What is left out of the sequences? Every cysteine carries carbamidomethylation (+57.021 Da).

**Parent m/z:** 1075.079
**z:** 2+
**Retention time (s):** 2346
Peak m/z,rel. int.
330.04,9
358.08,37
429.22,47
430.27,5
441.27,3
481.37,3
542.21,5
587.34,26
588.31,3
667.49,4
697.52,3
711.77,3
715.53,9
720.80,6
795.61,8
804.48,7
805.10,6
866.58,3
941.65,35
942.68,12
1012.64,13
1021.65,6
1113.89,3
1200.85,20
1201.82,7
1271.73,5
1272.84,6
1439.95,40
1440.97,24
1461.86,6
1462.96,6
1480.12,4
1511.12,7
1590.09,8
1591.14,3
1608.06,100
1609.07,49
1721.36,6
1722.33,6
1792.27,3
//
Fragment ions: 587.34 -> y6, 715.53 -> y7, 941.65 -> y9, 1012.64 -> y10, 1113.89 -> y11, 1200.85 -> y12, 1271.73 -> y13, 1439.95 -> y15, 720.80 -> y15^2, 1511.12 -> y16, 1608.06 -> y17, 804.48 -> y17^2, 1792.27 -> y19, 358.08 -> b3, 429.22 -> b4, 542.21 -> b5, 697.52 -> y7-H2O, 1590.09 -> y17-H2O, 795.61 -> y17-H2O^2, 330.04 -> a3, 430.27 -> b4 13C, 588.31 -> y6 13C, 942.68 -> y9 13C, 1201.82 -> y12 13C, 1440.97 -> y15 13C, 1591.14 -> y17-H2O 13C, 1609.07 -> y17 13C
Candidate: [+42.0106]-SEVALPAPAASTAPEKPSAGKK (99%)
PTMs: acetylation on the N-terminus; Chemical formula: C94H157N25O32; Calculated monoisotopic mass: 2148.1426 Da; Matched intensity: 89%; Bonds covered: 12 of 21; Protein: H1.1 linker histone, cluster member (H1-1, A0AC11D1V3); Protein positions: 2-23; Order taken from the database: S1-V3, P8-A9, P14-E15, P17-K22

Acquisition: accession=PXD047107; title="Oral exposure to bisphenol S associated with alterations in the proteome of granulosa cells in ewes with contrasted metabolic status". This one is from Ovis aries. Sample conditions: strain: Ile-de-France; material: granulosa cells from preovulatory follicles; fraction: gel band 3. The proteins underwent trypsin digestion. Instrument | LTQ Orbitrap Velos. Fragment m/z values are accurate only to about 0.5.